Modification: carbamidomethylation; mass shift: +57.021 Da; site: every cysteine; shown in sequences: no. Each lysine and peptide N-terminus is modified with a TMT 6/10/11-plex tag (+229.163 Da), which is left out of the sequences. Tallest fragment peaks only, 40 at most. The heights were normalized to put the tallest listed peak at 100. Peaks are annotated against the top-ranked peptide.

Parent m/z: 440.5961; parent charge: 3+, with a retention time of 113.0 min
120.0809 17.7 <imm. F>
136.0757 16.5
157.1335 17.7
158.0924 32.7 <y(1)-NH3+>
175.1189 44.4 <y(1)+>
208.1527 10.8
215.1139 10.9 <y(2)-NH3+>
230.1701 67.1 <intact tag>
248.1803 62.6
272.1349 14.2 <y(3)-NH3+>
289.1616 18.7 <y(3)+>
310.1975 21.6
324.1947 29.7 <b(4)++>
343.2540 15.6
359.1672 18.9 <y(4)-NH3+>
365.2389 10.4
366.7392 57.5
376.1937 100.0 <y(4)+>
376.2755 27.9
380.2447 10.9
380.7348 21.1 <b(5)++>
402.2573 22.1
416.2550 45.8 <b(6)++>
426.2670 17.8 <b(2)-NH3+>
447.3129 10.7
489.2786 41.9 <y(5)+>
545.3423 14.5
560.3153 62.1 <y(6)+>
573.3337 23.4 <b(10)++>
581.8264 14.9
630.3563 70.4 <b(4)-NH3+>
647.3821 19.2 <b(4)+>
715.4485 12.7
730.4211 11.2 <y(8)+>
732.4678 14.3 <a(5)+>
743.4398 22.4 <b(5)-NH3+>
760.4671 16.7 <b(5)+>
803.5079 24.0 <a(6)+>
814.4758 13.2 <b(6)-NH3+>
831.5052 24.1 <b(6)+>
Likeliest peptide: RGFGIAISGGR, probability 0.99
Monoisotopic mass: 1318.7673 Da; Share of listed intensity explained: 71%

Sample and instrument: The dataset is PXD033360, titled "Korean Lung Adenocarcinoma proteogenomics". Species of origin: Homo sapiens. Experimental condition: material: lung tissue; clinical group: never-smoker lung adenocarcinoma without EGFR or ALK alteration; extract: tryptic peptides, high-pH reversed-phase fraction, global proteome; fraction: 12. Proteolysis: trypsin. Fragmentation by HCD; spectra measured on Q Exactive.